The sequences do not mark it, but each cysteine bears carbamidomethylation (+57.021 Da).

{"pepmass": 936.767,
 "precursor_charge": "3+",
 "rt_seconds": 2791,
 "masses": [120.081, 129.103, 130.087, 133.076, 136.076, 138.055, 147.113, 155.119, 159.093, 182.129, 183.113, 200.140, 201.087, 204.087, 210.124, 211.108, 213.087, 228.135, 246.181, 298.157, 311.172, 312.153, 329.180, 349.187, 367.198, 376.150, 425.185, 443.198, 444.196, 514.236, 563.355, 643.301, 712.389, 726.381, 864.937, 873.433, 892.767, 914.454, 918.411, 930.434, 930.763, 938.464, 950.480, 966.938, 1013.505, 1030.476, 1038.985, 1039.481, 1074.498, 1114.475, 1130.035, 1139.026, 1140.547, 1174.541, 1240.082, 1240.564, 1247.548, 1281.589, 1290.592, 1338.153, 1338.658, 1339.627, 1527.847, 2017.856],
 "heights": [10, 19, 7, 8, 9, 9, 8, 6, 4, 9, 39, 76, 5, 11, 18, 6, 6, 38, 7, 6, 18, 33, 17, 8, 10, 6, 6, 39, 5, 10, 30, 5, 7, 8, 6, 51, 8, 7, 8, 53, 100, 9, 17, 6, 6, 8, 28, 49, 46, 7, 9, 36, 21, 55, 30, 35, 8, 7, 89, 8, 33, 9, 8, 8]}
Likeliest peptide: QVTMAEASEDSPRPSAPDMEDFGLVK as its M+1 isotope
Match confidence: probable
Molecular formula: C118H187N31O44S2
Theoretical neutral mass: 2806.2790 Da
Intensity explained: 70%
Protein: DNA polymerase epsilon catalytic subunit A (POLE, Q07864)
Residues the ladder does not order: Q1-V2, S8-D10, S11-D18, M19-D21, F22-L24
Assignments:
y1: 147.113
y2: 246.181
y5: 563.355
y8: 938.464
y16++: 873.433
y19++: 1038.985
y20++: 1074.498
y21++: 1139.026
y22++: 1174.541
y24++: 1290.592
b2: 228.135
b3: 329.180
y1-H2O: 129.103
y1-NH3: 130.087
y19-NH3++: 1030.476
y24-H2O++: 1281.589
b2-H2O: 210.124
b2-NH3: 211.108
b3-H2O: 311.172
b3-NH3: 312.153
b4-NH3: 443.198
b5-NH3: 514.236
b21-NH3++: 1114.475
a2: 200.140
p-H2O+++: 930.434
p-NH3+++: 930.763
AE internal: 201.087
PD internal: 213.087
Imm-F: 120.081
y19++ isotope: 1039.481

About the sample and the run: The sample material stems from Homo sapiens. The proteins underwent trypsin digestion. Fragmentation | HCD.